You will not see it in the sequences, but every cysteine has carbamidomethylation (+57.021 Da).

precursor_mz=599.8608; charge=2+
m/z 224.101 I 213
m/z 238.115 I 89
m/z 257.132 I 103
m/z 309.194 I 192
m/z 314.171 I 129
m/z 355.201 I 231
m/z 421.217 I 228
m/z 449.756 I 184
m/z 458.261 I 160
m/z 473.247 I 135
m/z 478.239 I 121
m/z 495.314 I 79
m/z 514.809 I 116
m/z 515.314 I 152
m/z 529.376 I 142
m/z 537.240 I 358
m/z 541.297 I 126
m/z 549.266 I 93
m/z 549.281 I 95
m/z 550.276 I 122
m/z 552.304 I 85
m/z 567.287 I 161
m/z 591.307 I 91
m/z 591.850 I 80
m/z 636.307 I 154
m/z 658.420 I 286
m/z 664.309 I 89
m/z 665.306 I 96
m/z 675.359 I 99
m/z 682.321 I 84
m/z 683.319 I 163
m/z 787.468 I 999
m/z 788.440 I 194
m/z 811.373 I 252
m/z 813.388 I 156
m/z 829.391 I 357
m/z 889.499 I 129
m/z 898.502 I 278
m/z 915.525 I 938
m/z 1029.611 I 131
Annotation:
y4 529.38
y5 +E 658.42
y6 +E 787.47
y7 +Q 915.53
y7²⁺ 458.26
y8²⁺ +I 514.81
b5 541.30
y7-NH3 898.50
y7-NH3²⁺ 449.76
Best match: GLIQEELIKR
Reliability: 99%
Chemical formula: C53H95N15O16
Calculated mass: 1197.7081 Da
Matched intensity: 41%
Measured neutral mass: 1197.707 Da
Residues whose order the peaks leave open: G1-L2, L7-R10

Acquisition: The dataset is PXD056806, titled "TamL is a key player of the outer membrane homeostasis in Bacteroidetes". Origin (species): Flavobacterium johnsoniae. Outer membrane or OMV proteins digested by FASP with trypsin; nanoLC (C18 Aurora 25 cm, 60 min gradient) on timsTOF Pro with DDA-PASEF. Sample details: medium: CYE medium. enzyme=trypsin. Instrument = timsTOF Pro.